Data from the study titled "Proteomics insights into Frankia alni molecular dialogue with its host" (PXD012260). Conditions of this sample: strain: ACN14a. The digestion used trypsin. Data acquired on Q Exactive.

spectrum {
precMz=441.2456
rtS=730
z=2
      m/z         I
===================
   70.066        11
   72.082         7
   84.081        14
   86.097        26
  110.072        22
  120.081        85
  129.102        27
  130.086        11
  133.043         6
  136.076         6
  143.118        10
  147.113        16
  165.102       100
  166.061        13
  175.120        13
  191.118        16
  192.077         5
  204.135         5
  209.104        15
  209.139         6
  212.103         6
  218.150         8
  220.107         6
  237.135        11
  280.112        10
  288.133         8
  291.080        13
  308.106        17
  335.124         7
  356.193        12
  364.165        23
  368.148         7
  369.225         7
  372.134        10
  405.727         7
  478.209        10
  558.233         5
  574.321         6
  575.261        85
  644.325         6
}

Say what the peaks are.
- 147.113: y(1)
- 218.150: y(2)
- 574.321: y(6)
- 405.727: y(8)^2
- 209.104: b(2)
- 212.103: b(4)^2
- 129.102: y(1)-H2O
- 130.086: y(1)-NH3
- 72.082: Imm-V
- 84.081: Imm-K-NH3
- 86.097: Imm-L/I
- 110.072: Imm-H

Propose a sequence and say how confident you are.
AHVDGLAAK (98%)

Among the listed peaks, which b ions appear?
b2 and b4.

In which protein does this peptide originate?
DNA recombination protein RmuC (FRAAL6141, Q0RCR0), residues 289 to 297.

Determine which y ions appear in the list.
y1, y2, y6 and y8.

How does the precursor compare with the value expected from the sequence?
Computed m/z 441.2456, giving 0.0 ppm error.